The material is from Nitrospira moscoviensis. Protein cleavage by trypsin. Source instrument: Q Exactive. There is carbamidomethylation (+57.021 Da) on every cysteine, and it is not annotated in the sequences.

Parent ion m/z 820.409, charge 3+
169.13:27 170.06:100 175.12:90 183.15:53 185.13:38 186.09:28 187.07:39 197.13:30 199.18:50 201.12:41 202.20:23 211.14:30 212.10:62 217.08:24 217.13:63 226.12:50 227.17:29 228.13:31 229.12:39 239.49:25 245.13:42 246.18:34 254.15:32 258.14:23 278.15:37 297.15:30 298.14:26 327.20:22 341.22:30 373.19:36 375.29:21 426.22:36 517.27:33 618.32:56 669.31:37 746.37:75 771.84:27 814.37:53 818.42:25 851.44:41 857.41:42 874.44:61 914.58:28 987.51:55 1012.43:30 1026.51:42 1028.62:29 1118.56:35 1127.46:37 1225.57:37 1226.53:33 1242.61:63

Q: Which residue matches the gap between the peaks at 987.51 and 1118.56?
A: Observed difference: 131.05. Matching residue: methionine (M). Residue mass: 131.04.

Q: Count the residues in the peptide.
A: 21 residues long.

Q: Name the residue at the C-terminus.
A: That is arginine (R).

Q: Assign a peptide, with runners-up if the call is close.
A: {"TSDPYHILVSEVMLQQTQVDR": "99%"}

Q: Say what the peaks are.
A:
175.12 y1
517.27 y4
618.32 y5
746.37 y6
874.44 y7
987.51 y8
1118.56 y9
814.37 b7
1026.51 b9
1242.61 b11
857.41 y7-NH3
373.19 internal MLQ

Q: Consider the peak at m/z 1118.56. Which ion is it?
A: Identity of m/z 1118.56: y9 - the last 9 residues (MLQQTQVDR), charge 1+.